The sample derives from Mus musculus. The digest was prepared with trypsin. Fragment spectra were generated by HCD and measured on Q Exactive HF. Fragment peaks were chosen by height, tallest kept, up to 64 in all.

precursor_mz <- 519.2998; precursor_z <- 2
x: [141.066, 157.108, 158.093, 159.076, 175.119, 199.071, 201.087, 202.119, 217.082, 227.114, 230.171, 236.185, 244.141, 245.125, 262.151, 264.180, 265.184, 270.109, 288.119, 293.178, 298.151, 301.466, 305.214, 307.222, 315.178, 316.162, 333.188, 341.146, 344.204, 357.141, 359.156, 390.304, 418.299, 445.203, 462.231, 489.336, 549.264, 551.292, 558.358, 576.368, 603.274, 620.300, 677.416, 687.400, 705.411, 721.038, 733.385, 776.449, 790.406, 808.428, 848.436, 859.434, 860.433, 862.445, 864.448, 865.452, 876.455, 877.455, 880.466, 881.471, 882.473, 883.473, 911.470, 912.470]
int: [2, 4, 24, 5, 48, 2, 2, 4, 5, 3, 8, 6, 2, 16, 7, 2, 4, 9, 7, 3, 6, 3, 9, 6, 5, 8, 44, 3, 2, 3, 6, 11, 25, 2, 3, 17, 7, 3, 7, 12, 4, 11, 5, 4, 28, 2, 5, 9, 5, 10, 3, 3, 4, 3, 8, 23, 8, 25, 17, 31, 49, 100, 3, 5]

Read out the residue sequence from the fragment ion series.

The precursor ion (m/z 519.2998, charge 2+) has a neutral mass of 1036.585 Da.

The y ladder begins at 19.018 (water plus a proton) and is read from the C-terminus:
y1 175.119: +156.101 = R
y2 262.151: +87.032 = S
y3 333.188: +71.037 = A
y4 462.231: +129.043 = E
y5 549.264: +87.033 = S
y6 620.300: +71.036 = A
The gap from the last y ion to the whole peptide (MH+) is 417.29, which corresponds to L/I with the terminal +304.21

Stepping through the b ions from the N-terminus, beginning from a proton (1.007):
b1 418.299: +417.292 = L/I with the terminal +304.21
b2 489.336: +71.037 = A
b3 576.368: +87.032 = S
b4 705.411: +129.043 = E
b5 776.449: +71.038 = A
Delta (MH+ - H2O - last b): 243.13 = a gap that could be R + S

This spectrum was matched to (tmtpro)-IASEASR, which has a computed mass of 1036.584 Da. The masses do not tell L from I, so that choice is not read from the ladders.

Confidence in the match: 99%
Annotated peaks: 141.066 -> int(AS-H2O), 157.108 -> y1-H2O, 158.093 -> y1-NH3, 159.076 -> int(AS), 175.119 -> y1, 199.071 -> int(SE-H2O), 201.087 -> int(EA), 217.082 -> int(SE), 244.141 -> y2-H2O, 245.125 -> y2-NH3, 262.151 -> y2, 270.109 -> int(ASE-H2O), 288.119 -> int(ASE), 305.214 -> cleaved tag, 315.178 -> y3-H2O, 316.162 -> y3-NH3, 333.188 -> y3, 359.156 -> int(ASEA), 390.304 -> a1, 418.299 -> b1, 445.203 -> y4-NH3, 462.231 -> y4, 489.336 -> b2, 549.264 -> y5, 558.358 -> b3-H2O, 576.368 -> b3, 603.274 -> y6-NH3, 620.300 -> y6, 677.416 -> a4, 687.400 -> b4-H2O, 705.411 -> b4, 776.449 -> b5